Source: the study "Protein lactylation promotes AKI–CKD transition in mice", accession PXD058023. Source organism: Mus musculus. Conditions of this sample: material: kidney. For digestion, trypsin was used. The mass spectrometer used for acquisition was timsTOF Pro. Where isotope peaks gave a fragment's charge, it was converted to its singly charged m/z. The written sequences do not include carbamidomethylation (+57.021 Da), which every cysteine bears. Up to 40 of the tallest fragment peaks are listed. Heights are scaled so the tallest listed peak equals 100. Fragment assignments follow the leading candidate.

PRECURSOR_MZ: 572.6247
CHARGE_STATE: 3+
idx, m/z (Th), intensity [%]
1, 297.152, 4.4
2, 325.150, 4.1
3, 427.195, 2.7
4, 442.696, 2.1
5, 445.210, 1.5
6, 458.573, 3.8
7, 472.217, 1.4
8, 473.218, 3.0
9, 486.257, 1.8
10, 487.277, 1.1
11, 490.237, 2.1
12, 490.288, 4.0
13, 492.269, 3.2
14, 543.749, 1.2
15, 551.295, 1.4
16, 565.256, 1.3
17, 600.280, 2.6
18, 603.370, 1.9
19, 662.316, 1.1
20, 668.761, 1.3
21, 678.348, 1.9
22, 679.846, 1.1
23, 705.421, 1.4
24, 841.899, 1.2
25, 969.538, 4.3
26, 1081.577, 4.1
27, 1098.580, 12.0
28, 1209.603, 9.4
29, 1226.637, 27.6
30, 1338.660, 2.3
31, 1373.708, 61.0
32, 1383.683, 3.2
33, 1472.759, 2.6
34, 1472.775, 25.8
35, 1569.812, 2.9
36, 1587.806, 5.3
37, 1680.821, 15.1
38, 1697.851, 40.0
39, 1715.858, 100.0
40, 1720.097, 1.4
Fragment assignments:
490.29: y3
603.37: y4
969.54: y7
1098.58: y8
1226.64: y9
1373.71: y10
458.57: y10(3+)
1472.78: y11
442.70: b7(2+)
1209.60: y9-NH3
678.35: y10-H2O(2+)
325.15: b3-H2O
472.22: b4-H2O
600.28: b5-H2O
1715.86: precursor
Best match: ENVFQEHQTLK(+86.04)EK (prob. 0.90)
Mods: hydroxyisobutyrylation on K11 | Molecular formula: C75H118N20O26 | Mass error: -0.2 ppm | Intensity explained: 71% | Backbone bonds with an ion: 8 of 12 | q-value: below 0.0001 | From protein: Src substrate cortactin (Cttn, Q60598) | Location: 60-72 | Protein's organism: Mus musculus | Order not fixed by the main ion series: E1-N2, Q8-T9, K11-K13